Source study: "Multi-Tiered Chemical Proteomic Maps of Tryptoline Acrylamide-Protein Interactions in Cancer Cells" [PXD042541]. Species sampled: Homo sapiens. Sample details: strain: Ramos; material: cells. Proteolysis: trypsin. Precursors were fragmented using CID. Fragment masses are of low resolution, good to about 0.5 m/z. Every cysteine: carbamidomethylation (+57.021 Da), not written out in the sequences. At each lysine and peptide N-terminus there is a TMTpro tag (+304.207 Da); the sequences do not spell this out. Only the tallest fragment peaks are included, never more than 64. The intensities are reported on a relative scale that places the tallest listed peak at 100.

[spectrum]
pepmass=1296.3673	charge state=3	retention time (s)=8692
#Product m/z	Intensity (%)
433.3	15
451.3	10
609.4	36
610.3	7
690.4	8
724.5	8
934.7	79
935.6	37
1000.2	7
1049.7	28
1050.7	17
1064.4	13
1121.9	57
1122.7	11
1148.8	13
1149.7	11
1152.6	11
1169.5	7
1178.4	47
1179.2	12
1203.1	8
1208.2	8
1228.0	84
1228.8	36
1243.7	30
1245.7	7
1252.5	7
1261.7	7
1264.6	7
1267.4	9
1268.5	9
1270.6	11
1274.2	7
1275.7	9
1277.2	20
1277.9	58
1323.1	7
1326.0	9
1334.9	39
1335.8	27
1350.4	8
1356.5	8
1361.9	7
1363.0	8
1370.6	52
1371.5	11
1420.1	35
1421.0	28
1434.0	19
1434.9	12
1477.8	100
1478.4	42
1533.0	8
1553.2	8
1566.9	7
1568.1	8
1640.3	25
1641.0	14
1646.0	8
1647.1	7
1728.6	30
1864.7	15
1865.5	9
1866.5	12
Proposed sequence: QPCPSQYSAIKEEDLVVWVDPLDGTK, high
Molecular formula: C156[13C]21H279N35[15N]6O53S
Calculated monoisotopic mass: 3886.0644 Da
Cleavages seen: 14 of 25
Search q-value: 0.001
Source protein: 3'(2'),5'-bisphosphate nucleotidase 1 (BPNT1, O95861)
Protein's organism: Homo sapiens
Measured neutral mass: 3886.080 Da
Peak annotations: 433.3 = b1 | 451.3 = y1 | 609.4 = y3 | 610.3 = y3+i | 690.4 = b3 | 724.5 = y4 | 934.7 = y6 | 935.6 = y6+i | 1049.7 = y7 | 1050.7 = y7+i | 1064.4 = b13(2+) | 1121.9 = b14(2+) | 1148.8 = y8 | 1149.7 = y8+i | 1152.6 = y25(3+) | 1169.5 = b15-18(2+) | 1178.4 = b15(2+) | 1228.0 = b16(2+) | 1252.5 = b8 | 1268.5 = b17-18(2+) | 1277.2 = b17(2+) | 1334.9 = y9 | 1335.8 = y9+i | 1370.6 = b18(2+) | 1420.1 = b19(2+) | 1434.0 = y10 | 1434.9 = y10+i | 1477.8 = b20(2+) | 1533.0 = y11 | 1640.3 = b23(2+) | 1646.0 = y12 | 1647.1 = y12+i